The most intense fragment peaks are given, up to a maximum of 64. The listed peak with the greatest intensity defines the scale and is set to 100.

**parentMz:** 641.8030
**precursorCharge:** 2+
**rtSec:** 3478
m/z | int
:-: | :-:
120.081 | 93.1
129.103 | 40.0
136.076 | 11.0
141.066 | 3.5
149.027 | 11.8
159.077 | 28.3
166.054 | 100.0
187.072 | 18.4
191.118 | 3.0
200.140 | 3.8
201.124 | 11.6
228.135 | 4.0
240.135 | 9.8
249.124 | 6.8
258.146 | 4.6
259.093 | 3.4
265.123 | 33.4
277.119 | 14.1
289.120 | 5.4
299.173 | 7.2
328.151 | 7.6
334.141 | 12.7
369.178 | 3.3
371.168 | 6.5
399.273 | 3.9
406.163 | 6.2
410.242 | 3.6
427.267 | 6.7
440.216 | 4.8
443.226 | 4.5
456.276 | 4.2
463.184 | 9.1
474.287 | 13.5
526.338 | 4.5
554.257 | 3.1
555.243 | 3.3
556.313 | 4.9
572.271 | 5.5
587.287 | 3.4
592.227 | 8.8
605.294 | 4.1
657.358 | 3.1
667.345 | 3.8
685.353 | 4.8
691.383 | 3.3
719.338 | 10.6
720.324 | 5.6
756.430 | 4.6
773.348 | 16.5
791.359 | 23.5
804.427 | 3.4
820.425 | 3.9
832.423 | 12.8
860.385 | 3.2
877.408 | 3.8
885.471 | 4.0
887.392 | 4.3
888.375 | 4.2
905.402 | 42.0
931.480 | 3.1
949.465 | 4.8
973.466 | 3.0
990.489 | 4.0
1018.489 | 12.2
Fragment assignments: 166.05: y1, 265.12: y2, 691.38: y6, 820.43: y7, 949.47: y8, 187.07: b2, 334.14: b3, 463.18: b4, 592.23: b5, 720.32: b6, 791.36: b7, 905.40: b8, 1018.49: b9, 201.12: y2-CH4SO, 756.43: y7-CH4SO, 885.47: y8-CH4SO, 773.35: b7-H2O, 887.39: b8-H2O, 888.38: b8-NH3, 159.08: a2, 877.41: a8, 990.49: a9, 200.14: internal-KA, 228.14: internal-NI, 240.14: internal-EK-H2O, 249.12: internal-FE-CO, 258.15: internal-EK, 259.09: internal-EE, 277.12: internal-FE, 299.17: internal-ANI, 406.16: internal-FEE, 427.27: internal-KANI, 443.23: internal-EKAN, 120.08: F immonium
Best candidate: DAFEEKANIVM(ox), confident, 99%
Chemical formula: C55H87N13O20S | Error: +0.3 ppm | Backbone bonds with an ion: 9 of 10 | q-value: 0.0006 | Species: Homo sapiens

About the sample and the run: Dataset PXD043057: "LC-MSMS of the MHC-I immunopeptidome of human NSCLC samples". The sample derives from Homo sapiens. Conditions of this sample: material: lung tumor tissue; clinical group: non-small cell lung carcinoma; extract: MHC class I immunoprecipitation (W6/32), eluted peptides. Protease treatment was omitted before the peptides were measured. Measurements were performed with orbitrap as the instrument.